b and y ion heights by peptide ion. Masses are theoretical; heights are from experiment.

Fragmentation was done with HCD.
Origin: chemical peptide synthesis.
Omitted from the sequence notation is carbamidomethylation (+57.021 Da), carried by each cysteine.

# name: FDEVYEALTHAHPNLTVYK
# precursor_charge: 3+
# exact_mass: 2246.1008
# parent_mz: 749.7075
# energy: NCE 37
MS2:
147.1128 (20) y1
263.1026 (100) b2
310.1761 (38) y2
392.1452 (55) b3
409.2445 (10) y3
491.2137 (4) b4
510.2922 (8) y4
590.3171 (7) y10++
640.8409 (5) y11++
697.3830 (3) y12++
732.9016 (7) y13++
737.4192 (4) y6
797.4229 (4) y14++
834.4720 (33) y7
878.9545 (6) y15++
928.4887 (3) y16++
971.5309 (17) y8
1042.5680 (12) y9
1051.0049 (3) b18++
1179.6270 (8) y10
1280.6746 (8) y11
1393.7587 (3) y12
1464.7958 (3) y13

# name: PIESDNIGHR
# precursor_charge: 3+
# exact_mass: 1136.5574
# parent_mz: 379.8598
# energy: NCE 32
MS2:
156.5926 (6) y2++
175.1190 (43) y1
185.1033 (2) y3++
211.1441 (18) b2
241.6453 (2) y4++
312.1779 (14) y2
340.1867 (15) b3
369.1993 (100) y3
427.2187 (6) b4
482.2834 (13) y4
542.2457 (16) b5
596.3263 (9) y5
656.2886 (8) b6
798.3853 (15) y7
927.4279 (6) y8

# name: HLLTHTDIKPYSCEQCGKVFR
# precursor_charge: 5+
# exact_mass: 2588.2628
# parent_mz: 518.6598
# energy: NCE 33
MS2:
175.1190 (50) y1
251.1503 (25) b2
275.1790 (7) y4++
301.6741 (11) b5++
303.6897 (10) y5++
322.1874 (56) y2
352.1979 (71) b6++
383.7051 (18) y6++
386.2206 (7) b10+++
409.7114 (43) b7++
421.2558 (98) y3
424.1938 (4) y10+++
440.5751 (9) b11+++
447.7343 (13) y7++
465.2820 (29) b4
466.2534 (7) b8++
510.8991 (46) y12+++
512.2557 (30) y8++
522.9293 (7) b13+++
530.3009 (11) b9++
549.3508 (23) y4
553.5974 (26) y13+++
565.9435 (8) b14+++
591.2921 (14) y14+++
592.2710 (55) y9++
606.3722 (49) y5
608.6297 (6) b15+++
629.6345 (24) y15+++
635.7870 (90) y10++
709.0033 (19) y17+++
717.3187 (22) y11++
765.8450 (100) y12++
818.4155 (7) b7
829.8925 (11) y13++
894.4614 (21) y7
931.4996 (7) b8
943.9480 (8) y15++
1023.5040 (10) y8
1270.5667 (6) y10